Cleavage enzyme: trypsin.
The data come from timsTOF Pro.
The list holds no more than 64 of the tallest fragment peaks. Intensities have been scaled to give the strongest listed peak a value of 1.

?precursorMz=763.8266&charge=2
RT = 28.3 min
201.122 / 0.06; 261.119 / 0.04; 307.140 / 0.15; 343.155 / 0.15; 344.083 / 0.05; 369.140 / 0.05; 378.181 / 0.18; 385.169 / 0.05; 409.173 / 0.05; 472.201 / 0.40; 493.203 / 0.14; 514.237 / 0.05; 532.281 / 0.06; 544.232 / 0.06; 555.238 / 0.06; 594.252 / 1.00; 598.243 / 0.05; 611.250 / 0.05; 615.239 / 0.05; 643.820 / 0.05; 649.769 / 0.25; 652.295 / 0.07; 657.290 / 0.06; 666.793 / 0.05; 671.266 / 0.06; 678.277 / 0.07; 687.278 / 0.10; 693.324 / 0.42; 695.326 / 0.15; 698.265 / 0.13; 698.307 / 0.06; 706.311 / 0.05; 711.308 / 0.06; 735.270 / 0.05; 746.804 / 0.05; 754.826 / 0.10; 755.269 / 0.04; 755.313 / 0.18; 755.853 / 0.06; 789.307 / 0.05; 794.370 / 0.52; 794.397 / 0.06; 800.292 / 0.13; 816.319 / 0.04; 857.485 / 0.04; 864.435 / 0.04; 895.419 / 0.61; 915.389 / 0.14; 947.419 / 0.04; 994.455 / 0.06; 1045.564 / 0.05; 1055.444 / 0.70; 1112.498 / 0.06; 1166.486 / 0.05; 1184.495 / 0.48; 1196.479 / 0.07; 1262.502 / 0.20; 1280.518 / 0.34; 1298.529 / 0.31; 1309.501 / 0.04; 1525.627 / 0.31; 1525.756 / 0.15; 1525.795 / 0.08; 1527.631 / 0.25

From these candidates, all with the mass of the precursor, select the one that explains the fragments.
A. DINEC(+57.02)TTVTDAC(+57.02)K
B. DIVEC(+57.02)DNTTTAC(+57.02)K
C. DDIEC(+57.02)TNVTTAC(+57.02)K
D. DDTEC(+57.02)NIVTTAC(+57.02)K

(A)
In terms of matched b and y ions, the counts are 14 for A, 5 for B, 3 for C and 3 for D.

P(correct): 0.99
Annotation:
307.140: y2
378.181: y3
493.203: y4
594.252: y5
693.324: y6
794.370: y7
895.419: y8
1055.444: y9
1184.495: y10
1298.529: y11
649.769: y11^2+
706.311: y12^2+
343.155: b3
472.201: b4
1166.486: y10-18
1280.518: y11-18
816.319: b7-18
915.389: b8-18
201.122: a2
754.826: parent-18^2+
755.313: parent-17^2+